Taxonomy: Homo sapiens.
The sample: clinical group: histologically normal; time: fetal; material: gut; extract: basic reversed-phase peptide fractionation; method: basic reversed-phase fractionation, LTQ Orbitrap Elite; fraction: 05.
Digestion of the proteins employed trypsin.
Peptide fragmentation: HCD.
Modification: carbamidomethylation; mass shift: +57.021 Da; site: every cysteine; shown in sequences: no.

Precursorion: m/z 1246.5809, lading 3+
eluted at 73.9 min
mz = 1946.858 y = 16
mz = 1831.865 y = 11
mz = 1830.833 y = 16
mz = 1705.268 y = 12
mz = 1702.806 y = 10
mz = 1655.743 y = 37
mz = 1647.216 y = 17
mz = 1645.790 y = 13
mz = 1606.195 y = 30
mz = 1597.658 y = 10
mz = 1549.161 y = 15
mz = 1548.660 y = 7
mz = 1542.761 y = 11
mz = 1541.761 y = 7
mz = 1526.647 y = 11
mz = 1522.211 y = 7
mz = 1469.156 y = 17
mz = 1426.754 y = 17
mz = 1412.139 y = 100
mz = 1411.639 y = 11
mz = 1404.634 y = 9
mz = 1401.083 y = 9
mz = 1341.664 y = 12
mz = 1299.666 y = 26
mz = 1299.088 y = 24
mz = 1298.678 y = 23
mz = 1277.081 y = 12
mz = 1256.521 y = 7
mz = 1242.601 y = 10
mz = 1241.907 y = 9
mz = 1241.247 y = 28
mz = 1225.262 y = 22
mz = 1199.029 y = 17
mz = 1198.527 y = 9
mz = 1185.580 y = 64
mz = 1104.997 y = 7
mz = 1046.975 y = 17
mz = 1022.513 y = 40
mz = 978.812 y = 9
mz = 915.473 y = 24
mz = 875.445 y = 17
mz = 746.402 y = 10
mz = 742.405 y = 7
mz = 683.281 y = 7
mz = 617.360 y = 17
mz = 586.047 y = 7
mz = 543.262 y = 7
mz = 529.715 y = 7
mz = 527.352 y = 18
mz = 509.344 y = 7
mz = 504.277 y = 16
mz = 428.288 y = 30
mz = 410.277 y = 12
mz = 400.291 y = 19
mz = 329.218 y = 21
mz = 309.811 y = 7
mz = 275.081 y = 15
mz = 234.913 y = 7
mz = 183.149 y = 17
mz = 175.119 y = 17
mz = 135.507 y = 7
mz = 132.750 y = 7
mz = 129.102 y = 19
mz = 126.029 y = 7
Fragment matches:
175.119,y1 +R
504.277,y4 +SLE
617.360,y5 +L
746.402,y6 +E
875.445,y7 +E
1022.513,y8 +F
1185.580,y9 +Y
1298.678,y10 +L
1426.754,y11 +K
1541.761,y12 +D
1830.833,y14 +EC
1046.975,y16(2+) +FD
1198.527,y19(2+) +STD
1411.639,y23(2+)
1548.660,y25(2+) +CN
329.218,b3 +KTV
428.288,b4 +V
527.352,b5 +V
915.473,b8 +NCN
1242.601,b11 +PET
1341.664,b12 +V
410.277,b4-18
509.344,b5-18
400.291,a4
275.081,internal NC
1199.029,y19(2+) isotope
1412.139,y23(2+) isotope
1542.761,y12 isotope
1549.161,y25(2+) isotope
Possible identities:
* KTVVVNCNPETVSTDFDECDKLYFEELSLER as its M+1 isotope | toss-up
* KTVVVNCN[Deamidated]PETVSTDFDECDKLYFEELSLER | toss-up
* KTVVVN[Deamidated]CNPETVSTDFDECDKLYFEELSLER | long shot
From protein: Carbamoyl-phosphate synthase [ammonia], mitochondrial (CPS1, P31327) | Position in protein: 1009-1039